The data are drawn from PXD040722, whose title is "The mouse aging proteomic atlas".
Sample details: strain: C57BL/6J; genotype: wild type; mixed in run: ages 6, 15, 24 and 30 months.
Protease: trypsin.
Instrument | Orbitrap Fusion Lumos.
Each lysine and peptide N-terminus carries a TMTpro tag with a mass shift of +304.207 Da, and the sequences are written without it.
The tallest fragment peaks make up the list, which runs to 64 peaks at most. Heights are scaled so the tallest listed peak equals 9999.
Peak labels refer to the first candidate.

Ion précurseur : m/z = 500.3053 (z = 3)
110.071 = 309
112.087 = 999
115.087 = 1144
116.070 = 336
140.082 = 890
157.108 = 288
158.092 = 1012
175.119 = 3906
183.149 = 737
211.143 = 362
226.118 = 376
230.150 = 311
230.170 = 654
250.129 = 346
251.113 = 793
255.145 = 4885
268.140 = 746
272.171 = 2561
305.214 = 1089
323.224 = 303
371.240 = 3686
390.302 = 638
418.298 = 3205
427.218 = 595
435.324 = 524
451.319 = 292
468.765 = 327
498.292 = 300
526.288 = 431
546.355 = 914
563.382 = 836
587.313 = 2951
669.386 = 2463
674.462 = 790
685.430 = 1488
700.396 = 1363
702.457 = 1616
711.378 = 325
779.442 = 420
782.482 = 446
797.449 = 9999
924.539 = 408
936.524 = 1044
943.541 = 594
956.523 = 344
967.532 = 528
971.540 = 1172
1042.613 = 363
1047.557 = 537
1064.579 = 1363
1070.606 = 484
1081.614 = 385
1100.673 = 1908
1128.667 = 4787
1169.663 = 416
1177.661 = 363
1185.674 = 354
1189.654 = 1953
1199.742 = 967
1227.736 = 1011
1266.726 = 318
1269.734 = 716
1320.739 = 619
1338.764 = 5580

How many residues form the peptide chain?
10 amino acid residues.

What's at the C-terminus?
R (arginine).

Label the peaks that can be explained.
175.119 is y1 +R; 272.171 is y2 +P; 371.240 is y3 +V; 587.313 is y5 +SE; 700.396 is y6 +L; 797.449 is y7 +P; 1081.614 is y9 +QR; 418.298 is b1 +L; 546.355 is b2 +Q; 702.457 is b3 +R; 1128.667 is b7; 1227.736 is b8 +V; 157.108 is y1-H2O; 158.092 is y1-NH3; 255.145 is y2-NH3; 779.442 is y7-H2O; 936.524 is y8-NH3; 468.765 is y8-NH3 2+; 1064.579 is y9-NH3; 685.430 is b3-NH3; 782.482 is b4-NH3; 390.302 is a1; 674.462 is a3; 1100.673 is a7; 1199.742 is a8; 183.149 is int. PL-CO; 211.143 is int. PL; 427.218 is int. PLSE; 526.288 is int. PLSEV; 112.087 is immonium R-NH3; 305.214 is cleaved tag

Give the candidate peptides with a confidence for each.
LQRPLSEVPR (confident)

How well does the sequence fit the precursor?
The theoretical m/z is 500.3057, which gives an error of -0.8 ppm.

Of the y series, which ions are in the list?
y1, y2, y3, y5, y6, y7 and y9.

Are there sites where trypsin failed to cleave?
The peptide contains none.

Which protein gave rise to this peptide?
Peroxisomal leader peptide-processing protease (Tysnd1, Q9DBA6), residues 556 to 565.